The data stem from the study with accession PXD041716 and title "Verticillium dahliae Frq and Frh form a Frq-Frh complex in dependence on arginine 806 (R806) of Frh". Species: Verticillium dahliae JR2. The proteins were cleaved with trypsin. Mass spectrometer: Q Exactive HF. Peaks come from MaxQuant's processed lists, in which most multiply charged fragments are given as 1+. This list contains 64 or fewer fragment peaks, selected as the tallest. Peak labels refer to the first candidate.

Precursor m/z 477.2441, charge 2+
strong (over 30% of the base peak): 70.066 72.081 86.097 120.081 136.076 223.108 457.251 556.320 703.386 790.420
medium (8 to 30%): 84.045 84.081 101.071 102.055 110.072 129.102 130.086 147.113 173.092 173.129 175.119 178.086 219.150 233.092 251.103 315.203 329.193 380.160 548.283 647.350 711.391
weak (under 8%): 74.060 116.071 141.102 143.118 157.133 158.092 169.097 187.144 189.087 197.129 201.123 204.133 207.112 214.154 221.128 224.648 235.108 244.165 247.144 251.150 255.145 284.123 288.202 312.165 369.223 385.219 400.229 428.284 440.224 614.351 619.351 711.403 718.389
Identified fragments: {"70.066": "P immonium", "72.081": "V immonium", "120.081": "F immonium", "136.076": "Y immonium", "158.092": "y1-NH3", "175.119": "y1", "207.112": "SF-CO internal", "219.150": "FV-CO internal", "223.108": "a2", "233.092": "b2-H2O", "235.108": "SF internal", "247.144": "FV internal", "251.103": "b2", "255.145": "y2-NH3", "312.165": "y3-NH3", "329.193": "y3", "380.160": "b3-H2O", "400.229": "y4", "440.224": "y5-NH3", "457.251": "y5", "556.320": "y6", "703.386": "y7", "790.420": "y8"}
Likeliest peptide: YSFVGAGPR (0.99)
Share of listed intensity explained: 62%
Backbone bonds with an ion: 7 of 8
Measured neutral mass: 952.474 Da